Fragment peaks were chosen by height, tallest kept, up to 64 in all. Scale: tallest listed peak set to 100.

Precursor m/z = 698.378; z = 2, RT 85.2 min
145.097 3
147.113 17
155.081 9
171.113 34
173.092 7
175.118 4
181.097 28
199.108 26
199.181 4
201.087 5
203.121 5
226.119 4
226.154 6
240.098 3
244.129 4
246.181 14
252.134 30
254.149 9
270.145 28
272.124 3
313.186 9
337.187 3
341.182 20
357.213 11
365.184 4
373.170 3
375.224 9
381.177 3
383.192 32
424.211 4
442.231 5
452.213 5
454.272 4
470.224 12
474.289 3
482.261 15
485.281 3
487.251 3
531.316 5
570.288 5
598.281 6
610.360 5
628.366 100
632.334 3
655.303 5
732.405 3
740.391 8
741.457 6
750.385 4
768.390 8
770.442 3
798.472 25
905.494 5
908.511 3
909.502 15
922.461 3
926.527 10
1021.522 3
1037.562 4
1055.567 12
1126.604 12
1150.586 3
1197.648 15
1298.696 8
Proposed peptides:
* PTAAEQGLPGVEVK	99%
Explained intensity: 91%
Bonds covered: 13 of 13
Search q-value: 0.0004
Organism: Cupriavidus metallidurans
Order taken from the database: none
Fragment assignments: y(6) = 628.366 | a(2) = 171.113 | int PGVE = 383.192 | b(3)-H2O = 252.134 | b(3) = 270.145 | b(2)-H2O = 181.097 | b(2) = 199.108 | y(8) = 798.472 | b(4) = 341.182 | y(1) = 147.113 | y(9)-NH3 = 909.502 | y(12) = 1197.648 | int PGVEV = 482.261 | y(2) = 246.181 | y(10) = 1055.567 | y(11) = 1126.604 | b(5) = 470.224 | y(3)-H2O = 357.213 | y(9) = 926.527 | int PGV = 254.149 | y(3) = 375.224 | a(4) = 313.186 | int PG = 155.081 | a(8) = 740.391 | b(8) = 768.390 | y(13) = 1298.696 | int TA = 173.092 | y(7) = 741.457 | b(6) = 598.281 | y(6)-H2O = 610.360 | a(5) = 442.231 | int AE = 201.087 | b(7) = 655.303 | b(5)-H2O = 452.213 | a(6) = 570.288 | y(5) = 531.316 | int TAA = 244.129 | y(10)-H2O = 1037.562 | int TAA-H2O = 226.119 | b(8)-H2O = 750.385 | y(4) = 474.289 | b(10) = 922.461 | b(11) = 1021.522 | y(9)-H2O = 908.511 | int AAE = 272.124 | int TA-CO = 145.097 | int TAAE = 373.170

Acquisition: Source species: Cupriavidus metallidurans CH34. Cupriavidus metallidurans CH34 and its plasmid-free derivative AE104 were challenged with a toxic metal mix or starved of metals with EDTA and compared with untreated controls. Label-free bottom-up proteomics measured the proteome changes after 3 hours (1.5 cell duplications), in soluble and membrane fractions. Experimental condition: medium: Tris-buffered mineral salt medium with sodium gluconate. Enzyme: trypsin. Fragmentation by HCD; spectra measured on Orbitrap Exploris 480.